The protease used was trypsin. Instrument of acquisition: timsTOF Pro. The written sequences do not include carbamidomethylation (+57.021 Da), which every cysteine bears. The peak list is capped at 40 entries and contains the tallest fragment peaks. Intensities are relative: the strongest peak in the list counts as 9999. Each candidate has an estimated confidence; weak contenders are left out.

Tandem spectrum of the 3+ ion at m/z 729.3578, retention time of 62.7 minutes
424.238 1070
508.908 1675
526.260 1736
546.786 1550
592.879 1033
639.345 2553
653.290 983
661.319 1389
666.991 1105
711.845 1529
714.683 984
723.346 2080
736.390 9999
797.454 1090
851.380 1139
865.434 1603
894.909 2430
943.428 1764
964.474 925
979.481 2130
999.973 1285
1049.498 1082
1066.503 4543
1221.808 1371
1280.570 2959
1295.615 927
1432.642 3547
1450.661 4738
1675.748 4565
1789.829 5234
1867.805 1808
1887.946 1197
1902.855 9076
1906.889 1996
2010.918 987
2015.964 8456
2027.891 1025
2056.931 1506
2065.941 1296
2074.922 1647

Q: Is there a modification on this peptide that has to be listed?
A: None to report.

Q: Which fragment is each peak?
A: 526.26 -> y4, 639.35 -> y5 +L, 736.39 -> y6 +P, 865.43 -> y7 +E, 979.48 -> y8 +N, 1066.50 -> y9 +S, 1675.75 -> y14, 894.91 -> y15++ +L, 1902.86 -> y16 +N, 2015.96 -> y17 +L, 661.32 -> b12++, 1450.66 -> b13 +E, 1049.50 -> y9-NH3, 943.43 -> y16-NH3++, 999.97 -> y17-NH3++, 1432.64 -> b13-H2O, 1906.89 -> b17-H2O, 723.35 -> precursor-H2O+++

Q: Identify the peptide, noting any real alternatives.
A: GLLNLDEHEVSNEPLTYSR
Confidence in the match: near certain